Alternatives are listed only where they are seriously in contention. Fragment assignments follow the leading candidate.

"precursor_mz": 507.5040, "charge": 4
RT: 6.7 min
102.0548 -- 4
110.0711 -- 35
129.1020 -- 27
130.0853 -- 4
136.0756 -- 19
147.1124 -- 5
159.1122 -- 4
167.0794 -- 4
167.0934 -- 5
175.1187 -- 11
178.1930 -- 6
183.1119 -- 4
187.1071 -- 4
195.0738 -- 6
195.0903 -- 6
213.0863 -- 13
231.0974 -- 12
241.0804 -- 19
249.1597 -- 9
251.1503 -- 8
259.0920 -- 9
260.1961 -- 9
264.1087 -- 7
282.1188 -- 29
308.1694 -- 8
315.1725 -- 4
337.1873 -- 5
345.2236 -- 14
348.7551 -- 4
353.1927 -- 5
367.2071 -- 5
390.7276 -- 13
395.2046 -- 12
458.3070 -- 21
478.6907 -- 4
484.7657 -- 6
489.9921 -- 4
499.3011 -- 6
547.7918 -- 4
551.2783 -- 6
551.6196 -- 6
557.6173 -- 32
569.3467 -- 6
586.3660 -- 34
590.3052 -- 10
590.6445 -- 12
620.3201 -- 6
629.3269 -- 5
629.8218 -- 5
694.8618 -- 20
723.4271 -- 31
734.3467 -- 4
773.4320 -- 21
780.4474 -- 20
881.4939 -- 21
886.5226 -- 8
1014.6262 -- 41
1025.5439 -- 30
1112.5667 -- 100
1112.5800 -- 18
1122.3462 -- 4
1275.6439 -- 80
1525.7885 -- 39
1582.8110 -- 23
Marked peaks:
mz,ion
175.1187,y1 +R
345.2236,y3 +GL
458.3070,y4 +I
586.3660,y5 +Q
723.4271,y6 +H
780.4474,y7 +G
390.7276,y7 2+
881.4939,y8 +T
484.7657,y9 2+ +S
1025.5439,y10 +G
1112.5800,y11 +S
1275.6439,y12 +Y
694.8618,y13 2+ +L
1525.7885,y14 +H
1582.8110,y15 +G
590.3052,y17 3+ +VS
259.0920,b2 +EE
569.3467,y5-NH3
547.7918,y11-H2O 2+
629.3269,y12-H2O 2+
241.0804,b2-H2O
734.3467,b7-H2O
102.0548,a1
231.0974,a2
159.1122,int. VS-CO
187.1071,int. VS
251.1503,int. HL
264.1087,int. SGH-H2O
282.1188,int. SGH
308.1694,int. GHL
395.2046,int. SGHL
110.0711,immonium H
136.0756,immonium Y
590.6445,y17 3+ M+1
Top hit: EEVSGHLYSGSTGHQIGLR, probability 99%
PTMs: none; Elemental formula: C86H135N27O30; Theoretical neutral mass: 2025.9868 Da; Backbone bonds with an ion: 15 of 18; Precursor neutral mass: 2025.987 Da; Order not shown by the fragments: V3-S4, G17-L18

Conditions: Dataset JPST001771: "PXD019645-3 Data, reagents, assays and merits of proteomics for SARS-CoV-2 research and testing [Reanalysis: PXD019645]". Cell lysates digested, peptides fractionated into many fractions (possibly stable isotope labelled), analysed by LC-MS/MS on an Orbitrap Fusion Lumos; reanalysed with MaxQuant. Recorded for this sample: material: cells. The peptides result from digestion with trypsin. Acquired on Orbitrap Fusion Lumos.